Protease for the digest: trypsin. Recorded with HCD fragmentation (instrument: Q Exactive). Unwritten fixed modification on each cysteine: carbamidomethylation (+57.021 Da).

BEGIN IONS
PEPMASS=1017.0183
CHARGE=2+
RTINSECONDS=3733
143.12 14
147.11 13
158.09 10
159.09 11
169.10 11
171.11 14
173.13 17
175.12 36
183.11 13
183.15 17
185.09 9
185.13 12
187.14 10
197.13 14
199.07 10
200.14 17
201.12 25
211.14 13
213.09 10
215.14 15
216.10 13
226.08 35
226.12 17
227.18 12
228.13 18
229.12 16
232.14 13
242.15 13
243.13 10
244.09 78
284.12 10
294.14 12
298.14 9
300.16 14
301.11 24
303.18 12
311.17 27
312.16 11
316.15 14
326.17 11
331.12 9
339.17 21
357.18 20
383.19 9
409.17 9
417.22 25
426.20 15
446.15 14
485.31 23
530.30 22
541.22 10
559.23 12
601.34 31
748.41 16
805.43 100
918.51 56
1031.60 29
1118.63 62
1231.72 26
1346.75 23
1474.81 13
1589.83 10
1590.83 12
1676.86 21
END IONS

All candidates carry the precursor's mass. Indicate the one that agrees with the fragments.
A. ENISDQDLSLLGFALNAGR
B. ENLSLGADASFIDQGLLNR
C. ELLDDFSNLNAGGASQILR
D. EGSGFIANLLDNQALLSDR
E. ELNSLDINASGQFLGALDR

A = ENISDQDLSLLGFALNAGR.

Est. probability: 0.99
Labelled peaks: 175.12 [y1 +R] | 232.14 [y2 +G] | 303.18 [y3 +A] | 417.22 [y4 +N] | 530.30 [y5 +L] | 601.34 [y6 +A] | 748.41 [y7 +F] | 805.43 [y8 +G] | 918.51 [y9 +L] | 1031.60 [y10 +L] | 1118.63 [y11 +S] | 1231.72 [y12 +L] | 1346.75 [y13 +D] | 1474.81 [y14 +Q] | 1589.83 [y15 +D] | 1676.86 [y16 +S] | 244.09 [b2 +EN] | 357.18 [b3 +I] | 559.23 [b5 +SD] | 158.09 [y1-NH3] | 226.08 [b2-H2O] | 339.17 [b3-H2O] | 426.20 [b4-H2O] | 541.22 [b5-H2O] | 216.10 [a2] | 143.12 [internal LG-CO] | 171.11 [internal LG] | 173.13 [internal IS-CO] | 183.11 [internal IS-H2O] | 185.13 [internal AL] | 200.14 [internal NI-CO] | 201.12 [internal IS] | 227.18 [internal LL] | 228.13 [internal NI] | 229.12 [internal DL] | 298.14 [internal ISD-H2O] | 316.15 [internal ISD] | 331.12 [internal SDQ] | 446.15 [internal SDQD] | 1590.83 [y15 13C]